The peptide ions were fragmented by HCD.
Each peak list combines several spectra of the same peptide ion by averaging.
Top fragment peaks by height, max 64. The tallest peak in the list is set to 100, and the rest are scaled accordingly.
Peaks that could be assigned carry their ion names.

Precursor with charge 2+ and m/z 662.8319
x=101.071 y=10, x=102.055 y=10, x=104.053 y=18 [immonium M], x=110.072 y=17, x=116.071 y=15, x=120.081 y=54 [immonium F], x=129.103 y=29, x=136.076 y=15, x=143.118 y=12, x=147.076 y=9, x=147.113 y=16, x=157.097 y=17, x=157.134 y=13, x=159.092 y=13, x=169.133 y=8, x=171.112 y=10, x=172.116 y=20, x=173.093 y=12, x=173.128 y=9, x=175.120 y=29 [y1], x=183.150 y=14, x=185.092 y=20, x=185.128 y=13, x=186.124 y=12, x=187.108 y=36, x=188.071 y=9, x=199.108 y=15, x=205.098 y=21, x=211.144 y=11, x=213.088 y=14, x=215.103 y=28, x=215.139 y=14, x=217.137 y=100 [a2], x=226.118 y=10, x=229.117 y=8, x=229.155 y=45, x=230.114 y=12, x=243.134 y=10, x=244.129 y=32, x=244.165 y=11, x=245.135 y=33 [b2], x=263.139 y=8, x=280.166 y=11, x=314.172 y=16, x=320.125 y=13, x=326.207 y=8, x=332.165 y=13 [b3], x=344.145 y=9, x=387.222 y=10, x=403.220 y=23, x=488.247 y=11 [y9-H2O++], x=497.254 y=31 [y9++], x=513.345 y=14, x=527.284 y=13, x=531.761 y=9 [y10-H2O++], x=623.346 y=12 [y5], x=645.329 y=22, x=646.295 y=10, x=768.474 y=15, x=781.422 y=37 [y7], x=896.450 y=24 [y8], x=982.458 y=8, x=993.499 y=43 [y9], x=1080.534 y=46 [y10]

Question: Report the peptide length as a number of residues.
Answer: The peptide is 12 residues long.

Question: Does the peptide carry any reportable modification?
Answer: No, nothing to report.

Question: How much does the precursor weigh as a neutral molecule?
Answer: The expression (m/z − 1.00728) × 2 evaluates to 1323.649 Da.

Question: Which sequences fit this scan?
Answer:
1. MISPDGTTFVTR | confident

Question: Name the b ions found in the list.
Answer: b2 and b3.

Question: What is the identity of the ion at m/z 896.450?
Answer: The identity of the m/z 896.450 peak is y8: the last 8 residues (DGTTFVTR), charge 1+.

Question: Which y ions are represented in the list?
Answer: y1, y5, y7, y8, y9 and y10.

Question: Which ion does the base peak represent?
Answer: What appears at m/z 217.137 is a2, namely the first 2 residues (MI), charge 1+, minus CO.